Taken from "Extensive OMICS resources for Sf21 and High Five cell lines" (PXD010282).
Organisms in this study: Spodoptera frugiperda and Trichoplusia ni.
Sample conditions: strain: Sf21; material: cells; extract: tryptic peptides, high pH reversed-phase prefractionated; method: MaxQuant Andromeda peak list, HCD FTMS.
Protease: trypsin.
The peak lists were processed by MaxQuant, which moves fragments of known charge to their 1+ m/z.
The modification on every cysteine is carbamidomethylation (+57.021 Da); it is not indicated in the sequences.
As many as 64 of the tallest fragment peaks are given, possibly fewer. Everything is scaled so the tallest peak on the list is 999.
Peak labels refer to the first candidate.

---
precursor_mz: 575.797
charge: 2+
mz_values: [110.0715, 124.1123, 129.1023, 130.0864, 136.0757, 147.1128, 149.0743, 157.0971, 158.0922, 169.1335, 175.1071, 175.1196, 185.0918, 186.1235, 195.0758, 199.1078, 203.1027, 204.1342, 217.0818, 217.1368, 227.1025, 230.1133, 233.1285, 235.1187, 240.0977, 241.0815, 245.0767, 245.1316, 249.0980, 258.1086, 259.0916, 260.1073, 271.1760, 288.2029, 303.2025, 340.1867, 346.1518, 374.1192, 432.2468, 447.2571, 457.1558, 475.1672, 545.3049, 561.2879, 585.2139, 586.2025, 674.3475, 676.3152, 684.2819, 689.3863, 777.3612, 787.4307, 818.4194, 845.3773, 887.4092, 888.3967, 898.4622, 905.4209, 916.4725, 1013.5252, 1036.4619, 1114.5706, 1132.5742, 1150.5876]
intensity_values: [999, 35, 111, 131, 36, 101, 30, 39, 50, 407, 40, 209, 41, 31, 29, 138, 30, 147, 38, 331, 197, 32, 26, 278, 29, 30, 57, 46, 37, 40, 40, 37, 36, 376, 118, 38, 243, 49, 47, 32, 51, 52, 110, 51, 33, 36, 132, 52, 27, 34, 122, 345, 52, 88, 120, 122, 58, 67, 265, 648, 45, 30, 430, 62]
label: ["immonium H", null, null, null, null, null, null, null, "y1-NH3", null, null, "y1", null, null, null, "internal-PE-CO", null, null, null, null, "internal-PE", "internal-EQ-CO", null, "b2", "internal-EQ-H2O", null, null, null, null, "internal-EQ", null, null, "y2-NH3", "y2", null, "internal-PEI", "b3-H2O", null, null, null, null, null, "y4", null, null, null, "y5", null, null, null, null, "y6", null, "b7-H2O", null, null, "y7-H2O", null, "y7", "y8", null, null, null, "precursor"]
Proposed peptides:
#1 HPEIEQEIR [firm]
Elemental formula: C49H79N15O17; Matched intensity: 56%; Bonds covered: 7 of 8; Observed mass: 1149.579 Da; Order taken from the database: Q6-E7